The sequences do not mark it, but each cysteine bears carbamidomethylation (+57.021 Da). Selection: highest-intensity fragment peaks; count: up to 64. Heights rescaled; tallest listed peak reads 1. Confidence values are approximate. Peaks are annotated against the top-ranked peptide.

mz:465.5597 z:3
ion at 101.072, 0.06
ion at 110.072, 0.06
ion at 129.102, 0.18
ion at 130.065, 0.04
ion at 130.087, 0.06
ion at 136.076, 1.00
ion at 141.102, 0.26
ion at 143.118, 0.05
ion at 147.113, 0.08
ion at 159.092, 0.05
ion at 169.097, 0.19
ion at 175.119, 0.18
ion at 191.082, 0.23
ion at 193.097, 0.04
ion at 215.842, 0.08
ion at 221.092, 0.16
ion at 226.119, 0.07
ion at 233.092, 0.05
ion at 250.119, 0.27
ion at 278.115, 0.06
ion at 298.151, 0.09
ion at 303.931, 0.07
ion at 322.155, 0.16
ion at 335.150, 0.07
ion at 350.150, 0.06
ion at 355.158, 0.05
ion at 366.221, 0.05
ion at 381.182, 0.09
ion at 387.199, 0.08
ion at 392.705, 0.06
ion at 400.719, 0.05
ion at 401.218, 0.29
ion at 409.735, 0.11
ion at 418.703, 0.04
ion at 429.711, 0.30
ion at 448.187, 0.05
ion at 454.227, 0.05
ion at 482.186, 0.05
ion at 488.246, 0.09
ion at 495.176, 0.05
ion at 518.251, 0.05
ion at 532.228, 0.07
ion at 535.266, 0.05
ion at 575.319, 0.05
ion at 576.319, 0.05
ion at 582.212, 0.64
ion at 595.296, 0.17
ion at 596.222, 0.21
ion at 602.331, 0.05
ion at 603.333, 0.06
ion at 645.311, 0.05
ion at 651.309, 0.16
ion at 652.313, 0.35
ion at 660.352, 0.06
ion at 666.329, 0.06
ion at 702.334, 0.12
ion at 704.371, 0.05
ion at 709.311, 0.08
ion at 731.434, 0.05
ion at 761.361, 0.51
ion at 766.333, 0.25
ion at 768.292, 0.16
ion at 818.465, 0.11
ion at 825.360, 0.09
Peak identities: 110.072 = imm(H), 175.119 = y1, 298.151 = y5(2+), 595.296 = y5, 666.329 = y6
Ranking:
* VNSDVDVAPEGHR: 0.90
PTMs: none
Monoisotopic mass: 1393.6586 Da
Backbone bonds with an ion: 3 of 12
Species: Mus musculus
Residues whose order the peaks leave open: V1-V7, P9-H12

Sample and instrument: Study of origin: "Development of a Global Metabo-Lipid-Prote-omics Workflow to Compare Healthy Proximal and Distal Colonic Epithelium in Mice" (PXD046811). The sample under study is from Mus musculus. Sample details: genotype: wild type; health: healthy. Cleavage enzyme: trypsin. For these measurements the instrument was Q Exactive HF-X and fragmentation was done by HCD.